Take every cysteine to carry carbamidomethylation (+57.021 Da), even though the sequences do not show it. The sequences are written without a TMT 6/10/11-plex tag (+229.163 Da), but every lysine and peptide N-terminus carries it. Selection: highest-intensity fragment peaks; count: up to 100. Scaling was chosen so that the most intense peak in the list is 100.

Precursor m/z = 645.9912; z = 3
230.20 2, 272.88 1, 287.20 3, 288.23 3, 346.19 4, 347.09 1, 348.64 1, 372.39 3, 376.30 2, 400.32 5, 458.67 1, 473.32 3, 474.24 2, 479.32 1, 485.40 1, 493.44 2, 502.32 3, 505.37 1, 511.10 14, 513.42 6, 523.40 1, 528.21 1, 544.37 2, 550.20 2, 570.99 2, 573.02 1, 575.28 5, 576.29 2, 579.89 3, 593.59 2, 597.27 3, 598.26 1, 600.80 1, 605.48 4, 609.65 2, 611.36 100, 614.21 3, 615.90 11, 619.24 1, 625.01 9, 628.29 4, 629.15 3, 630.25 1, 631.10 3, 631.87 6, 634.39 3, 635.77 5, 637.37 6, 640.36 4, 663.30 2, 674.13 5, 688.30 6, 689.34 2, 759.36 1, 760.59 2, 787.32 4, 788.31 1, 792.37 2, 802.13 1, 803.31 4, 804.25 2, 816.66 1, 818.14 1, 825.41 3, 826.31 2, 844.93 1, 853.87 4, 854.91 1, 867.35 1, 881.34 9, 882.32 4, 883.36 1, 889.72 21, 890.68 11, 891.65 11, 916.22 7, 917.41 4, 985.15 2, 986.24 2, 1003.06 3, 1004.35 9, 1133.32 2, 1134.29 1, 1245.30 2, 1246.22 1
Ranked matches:
1. GPSGCVESLEVTCRR	0.99
Elemental formula: C75[13C]4H135N24[15N]O27S2; Monoisotopic mass: 1934.9505 Da; Explained intensity: 17%; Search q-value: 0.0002; Organism: Homo sapiens
Peak labels:
  346.19 y5^2+
  511.10 y8^2+
  625.01 y10^2+
  825.41 y14^2+
  287.20 b1
  688.30 b5
  787.32 b6
  881.34 b14^2+
  615.90 y10-H2O^2+
  689.34 b5 isotope
  788.31 b6 isotope

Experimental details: This sample is of Homo sapiens origin. Conditions of this sample: run type: fraction series; material: hiPSC-derived pancreatic endocrine cells and adult pancreatic islets (mixed in TMT pool); extract: basic pH reversed-phase peptide fraction. Protease used: trypsin. Fragmentation: CID; instrument: Orbitrap Fusion. Fragment tolerance: 0.5 m/z.